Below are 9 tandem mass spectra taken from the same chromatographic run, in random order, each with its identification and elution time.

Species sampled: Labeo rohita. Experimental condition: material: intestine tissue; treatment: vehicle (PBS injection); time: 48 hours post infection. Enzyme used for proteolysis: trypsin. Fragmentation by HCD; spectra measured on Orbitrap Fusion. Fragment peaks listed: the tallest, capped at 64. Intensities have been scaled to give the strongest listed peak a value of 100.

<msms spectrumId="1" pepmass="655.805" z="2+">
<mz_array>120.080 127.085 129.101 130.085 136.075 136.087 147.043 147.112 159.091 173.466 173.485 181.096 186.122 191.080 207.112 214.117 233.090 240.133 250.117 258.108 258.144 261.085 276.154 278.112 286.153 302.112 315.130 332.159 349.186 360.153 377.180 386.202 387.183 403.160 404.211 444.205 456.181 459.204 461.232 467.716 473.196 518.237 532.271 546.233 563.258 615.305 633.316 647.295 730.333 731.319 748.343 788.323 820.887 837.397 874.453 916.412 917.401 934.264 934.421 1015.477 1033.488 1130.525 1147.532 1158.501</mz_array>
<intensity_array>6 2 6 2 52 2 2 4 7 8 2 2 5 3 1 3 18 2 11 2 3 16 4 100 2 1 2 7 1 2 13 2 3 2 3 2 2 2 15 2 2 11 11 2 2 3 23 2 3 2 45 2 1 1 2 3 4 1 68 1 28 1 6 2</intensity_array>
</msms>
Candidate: YNVWDTAGQEK (confidence 99%)
Peak assignments: 147.112 y1; 276.154 y2; 404.211 y3; 461.232 y4; 532.271 y5; 633.316 y6; 748.343 y7; 934.421 y8; 467.716 y8^2; 1033.488 y9; 1147.532 y10; 278.112 b2; 377.180 b3; 563.258 b4; 129.101 y1-H2O; 130.085 y1-NH3; 258.144 y2-H2O; 386.202 y3-H2O; 387.183 y3-NH3; 444.205 y4-NH3; 615.305 y6-H2O; 730.333 y7-H2O; 731.319 y7-NH3; 916.412 y8-H2O; 917.401 y8-NH3; 459.204 y8-NH3^2; 1015.477 y9-H2O; 261.085 b2-NH3; 360.153 b3-NH3; 546.233 b4-NH3; 250.117 a2; 349.186 a3; 186.122 internal-NV-CO; 214.117 internal-NV; 258.108 internal-QE; 286.153 internal-VW; 302.112 internal-WD; 315.130 internal-GQE; 403.160 internal-WDT; 136.075 imm(Y); 159.091 imm(W)
Eluted at 51.1 min

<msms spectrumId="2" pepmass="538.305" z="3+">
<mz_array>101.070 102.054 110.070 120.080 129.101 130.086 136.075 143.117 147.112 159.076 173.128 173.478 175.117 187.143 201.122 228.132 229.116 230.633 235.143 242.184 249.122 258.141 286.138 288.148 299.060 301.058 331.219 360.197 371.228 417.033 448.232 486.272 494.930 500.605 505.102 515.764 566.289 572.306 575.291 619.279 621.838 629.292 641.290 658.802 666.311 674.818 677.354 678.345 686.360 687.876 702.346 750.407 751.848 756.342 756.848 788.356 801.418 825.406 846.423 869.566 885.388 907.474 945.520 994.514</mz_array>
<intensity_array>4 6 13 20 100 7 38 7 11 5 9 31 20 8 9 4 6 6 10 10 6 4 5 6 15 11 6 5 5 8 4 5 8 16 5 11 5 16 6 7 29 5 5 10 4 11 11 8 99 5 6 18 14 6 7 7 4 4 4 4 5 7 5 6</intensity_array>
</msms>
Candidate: LKEVILQVDDERR (confidence 99%)
Peak assignments: 175.117 y1; 331.219 y2; 230.633 y3^2; 575.291 y4; 288.148 y4^2; 515.764 y8^2; 572.306 y9^2; 621.838 y10^2; 686.360 y11^2; 750.407 y12^2; 500.605 y12^3; 242.184 b2; 371.228 b3; 677.354 y11-H2O^2; 101.070 imm(Q); 102.054 imm(E)
Eluted at 41.7 min

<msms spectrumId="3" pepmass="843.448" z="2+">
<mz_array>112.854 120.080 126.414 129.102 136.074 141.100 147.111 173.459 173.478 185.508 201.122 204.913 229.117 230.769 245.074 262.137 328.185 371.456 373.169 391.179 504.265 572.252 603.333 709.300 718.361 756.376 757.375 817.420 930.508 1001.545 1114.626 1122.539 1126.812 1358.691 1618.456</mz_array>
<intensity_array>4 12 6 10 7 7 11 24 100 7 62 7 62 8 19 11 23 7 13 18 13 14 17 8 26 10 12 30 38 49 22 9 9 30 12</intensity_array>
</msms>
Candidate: DLVDELALVDVIEDK (confidence 99%)
Peak assignments: 147.111 y1; 262.137 y2; 391.179 y3; 504.265 y4; 603.333 y5; 718.361 y6; 817.420 y7; 930.508 y8; 1001.545 y9; 1114.626 y10; 1358.691 y12; 229.117 b2; 328.185 b3; 572.252 b5; 756.376 b7; 129.102 y1-H2O; 373.169 y3-H2O; 201.122 a2; 245.074 internal-DE
Eluted at 101.0 min

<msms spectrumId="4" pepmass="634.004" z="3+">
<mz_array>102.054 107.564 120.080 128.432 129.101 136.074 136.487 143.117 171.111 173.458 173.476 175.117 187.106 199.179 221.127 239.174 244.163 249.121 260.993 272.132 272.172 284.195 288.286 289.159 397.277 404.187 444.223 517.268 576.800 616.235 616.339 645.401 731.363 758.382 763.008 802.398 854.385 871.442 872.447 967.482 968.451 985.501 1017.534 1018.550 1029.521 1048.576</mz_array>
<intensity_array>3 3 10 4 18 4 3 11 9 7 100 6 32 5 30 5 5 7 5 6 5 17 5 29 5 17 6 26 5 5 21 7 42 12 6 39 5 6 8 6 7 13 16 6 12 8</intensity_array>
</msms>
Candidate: VAIIC[+57.0215]GSGLGGLADVLDNR (confidence 99%)
Peak assignments: 175.117 y1; 289.159 y2; 404.187 y3; 517.268 y4; 616.339 y5; 731.363 y6; 802.398 y7; 1029.521 y10; 171.111 b2; 284.195 b3; 397.277 b4; 758.382 b8; 985.501 b11; 272.132 y2-NH3; 967.482 b11-H2O; 143.117 a2; 444.223 internal-IIC[+57.0215]G
Eluted at 92.5 min

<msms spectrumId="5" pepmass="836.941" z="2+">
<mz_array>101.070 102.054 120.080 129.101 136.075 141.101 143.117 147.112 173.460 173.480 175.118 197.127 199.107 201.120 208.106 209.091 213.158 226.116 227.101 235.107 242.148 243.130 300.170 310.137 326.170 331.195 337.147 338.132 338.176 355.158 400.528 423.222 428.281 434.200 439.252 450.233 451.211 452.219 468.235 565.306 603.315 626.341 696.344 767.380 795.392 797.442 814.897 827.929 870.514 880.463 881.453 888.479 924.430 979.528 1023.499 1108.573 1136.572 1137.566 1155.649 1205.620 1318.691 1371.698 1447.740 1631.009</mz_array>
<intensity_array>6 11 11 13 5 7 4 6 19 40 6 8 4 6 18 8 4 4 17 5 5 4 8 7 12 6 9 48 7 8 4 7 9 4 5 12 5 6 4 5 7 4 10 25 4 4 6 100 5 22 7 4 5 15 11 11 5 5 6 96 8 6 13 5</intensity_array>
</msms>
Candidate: QPELPEVIAMLNYR (confidence 99%)
Peak assignments: 175.118 y1; 338.176 y2; 452.219 y3; 565.306 y4; 696.344 y5; 767.380 y6; 880.463 y7; 979.528 y8; 1205.620 y10; 603.315 y10^2; 1318.691 y11; 1447.740 y12; 226.116 b2; 355.158 b3; 468.235 b4; 1108.573 b10; 208.106 b2-H2O; 209.091 b2-NH3; 337.147 b3-H2O; 338.132 b3-NH3; 450.233 b4-H2O; 451.211 b4-NH3; 888.479 b8-H2O; 101.070 a1; 827.929 parent-H2O^2; 199.107 internal-PE-CO; 213.158 internal-VI; 227.101 internal-PE; 243.130 internal-EL; 326.170 internal-PEV; 439.252 internal-LPEV; 102.054 imm(E); 136.075 imm(Y)
Eluted at 94.7 min

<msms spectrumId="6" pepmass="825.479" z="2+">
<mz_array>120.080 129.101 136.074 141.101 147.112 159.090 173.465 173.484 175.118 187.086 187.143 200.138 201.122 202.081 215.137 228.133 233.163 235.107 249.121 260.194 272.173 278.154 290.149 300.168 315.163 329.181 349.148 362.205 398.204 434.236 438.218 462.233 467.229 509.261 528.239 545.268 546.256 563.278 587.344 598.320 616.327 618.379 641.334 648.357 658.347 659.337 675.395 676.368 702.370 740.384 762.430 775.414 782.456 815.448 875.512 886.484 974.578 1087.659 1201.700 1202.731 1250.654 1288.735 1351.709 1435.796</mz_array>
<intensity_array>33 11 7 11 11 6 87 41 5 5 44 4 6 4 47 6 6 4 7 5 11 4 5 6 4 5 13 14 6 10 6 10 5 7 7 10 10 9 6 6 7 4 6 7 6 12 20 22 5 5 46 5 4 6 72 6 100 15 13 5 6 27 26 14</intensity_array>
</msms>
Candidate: TLFSNIVLSGGSTLLK (confidence 99%)
Peak assignments: 147.112 y1; 260.194 y2; 618.379 y6; 675.395 y7; 762.430 y8; 875.512 y9; 974.578 y10; 1087.659 y11; 1201.700 y12; 1288.735 y13; 1435.796 y14; 215.137 b2; 362.205 b3; 563.278 b5; 676.368 b6; 129.101 y1-H2O; 545.268 b5-H2O; 546.256 b5-NH3; 658.347 b6-H2O; 659.337 b6-NH3; 187.143 a2; 200.138 internal-NI-CO; 201.122 internal-LS; 202.081 internal-SN; 228.133 internal-NI; 235.107 internal-FS; 315.163 internal-SNI; 349.148 internal-FSN; 462.233 internal-LFSN; 120.080 imm(F)
Eluted at 93.2 min

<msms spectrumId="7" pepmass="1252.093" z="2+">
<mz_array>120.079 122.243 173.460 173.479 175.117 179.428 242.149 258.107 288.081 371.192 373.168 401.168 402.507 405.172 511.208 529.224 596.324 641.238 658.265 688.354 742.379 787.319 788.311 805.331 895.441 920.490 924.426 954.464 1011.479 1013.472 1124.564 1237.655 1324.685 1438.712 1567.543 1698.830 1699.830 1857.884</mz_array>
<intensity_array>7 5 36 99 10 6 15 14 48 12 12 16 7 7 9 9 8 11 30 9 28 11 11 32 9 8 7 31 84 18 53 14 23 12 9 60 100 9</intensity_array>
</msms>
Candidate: DGDLQEFPYNSILGPDFGYVTR (confidence 99%)
Peak assignments: 175.117 y1; 742.379 y6; 954.464 y8; 1011.479 y9; 1124.564 y10; 1237.655 y11; 1324.685 y12; 1438.712 y13; 1698.830 y15; 288.081 b3; 401.168 b4; 529.224 b5; 658.265 b6; 805.331 b7; 511.208 b5-H2O; 641.238 b6-NH3; 787.319 b7-H2O; 788.311 b7-NH3; 373.168 a4; 242.149 internal-LQ; 258.107 internal-QE; 371.192 internal-LQE; 405.172 internal-QEF; 120.079 imm(F); 1699.830 y15 isotope
Eluted at 99.1 min

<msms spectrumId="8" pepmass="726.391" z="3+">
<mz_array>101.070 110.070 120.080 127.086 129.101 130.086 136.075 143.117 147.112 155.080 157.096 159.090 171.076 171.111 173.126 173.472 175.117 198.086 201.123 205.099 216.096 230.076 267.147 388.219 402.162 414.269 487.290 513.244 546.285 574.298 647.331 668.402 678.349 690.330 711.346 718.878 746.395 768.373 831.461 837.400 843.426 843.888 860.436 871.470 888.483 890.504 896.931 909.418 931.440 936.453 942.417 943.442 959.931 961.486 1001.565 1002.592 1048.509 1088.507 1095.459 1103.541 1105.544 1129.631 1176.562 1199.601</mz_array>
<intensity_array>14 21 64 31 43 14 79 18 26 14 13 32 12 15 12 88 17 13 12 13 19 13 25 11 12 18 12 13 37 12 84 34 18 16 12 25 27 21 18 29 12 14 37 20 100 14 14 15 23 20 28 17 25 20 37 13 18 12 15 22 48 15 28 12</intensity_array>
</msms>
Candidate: KAGIANLYGIAGSTNVTGDQVK (confidence 99%)
Peak assignments: 147.112 y1; 546.285 y5; 647.331 y6; 746.395 y7; 860.436 y8; 961.486 y9; 1048.509 y10; 1105.544 y11; 1176.562 y12; 668.402 b7; 831.461 b8; 888.483 b9; 1001.565 b10; 1129.631 b12; 129.101 y1-H2O; 130.086 y1-NH3; 843.426 y8-NH3; 1088.507 y11-NH3; 120.080 b3-H2O^2; 871.470 b9-NH3; 143.117 internal-GI-CO; 171.111 internal-GI; 173.126 internal-VT-CO; 198.086 internal-TN-H2O; 201.123 internal-VT; 216.096 internal-TN; 101.070 imm(Q); 136.075 imm(Y)
Eluted at 61.6 min

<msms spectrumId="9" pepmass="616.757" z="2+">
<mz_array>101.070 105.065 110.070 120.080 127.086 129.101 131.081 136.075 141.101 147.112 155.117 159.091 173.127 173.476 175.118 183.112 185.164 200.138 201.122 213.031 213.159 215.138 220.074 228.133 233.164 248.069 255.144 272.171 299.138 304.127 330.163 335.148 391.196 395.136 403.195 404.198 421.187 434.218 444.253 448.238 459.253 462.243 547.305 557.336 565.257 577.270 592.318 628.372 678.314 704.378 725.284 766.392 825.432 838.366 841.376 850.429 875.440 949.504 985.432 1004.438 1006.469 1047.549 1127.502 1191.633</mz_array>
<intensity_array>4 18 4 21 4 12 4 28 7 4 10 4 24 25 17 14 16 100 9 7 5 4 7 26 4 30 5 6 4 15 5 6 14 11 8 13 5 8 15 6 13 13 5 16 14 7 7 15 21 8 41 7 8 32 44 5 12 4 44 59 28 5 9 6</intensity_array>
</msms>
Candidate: SC[+57.0215]FLC[+57.0215]MVC[+57.0215]R (confidence 99%)
Peak assignments: 175.118 y1; 335.148 y2; 434.218 y3; 565.257 y4; 725.284 y5; 838.366 y6; 985.432 y7; 248.069 b2; 395.136 b3; 220.074 a2; 421.187 internal-C[+57.0215]FL; 120.080 imm(F)
Another precursor seems to contribute: NLYYTDWTR [z=2] - 228.133 b2; 391.196 b3; 462.243 y3; 577.270 y4; 678.314 y5; 841.376 y6; 1004.438 y7
Eluted at 64.5 min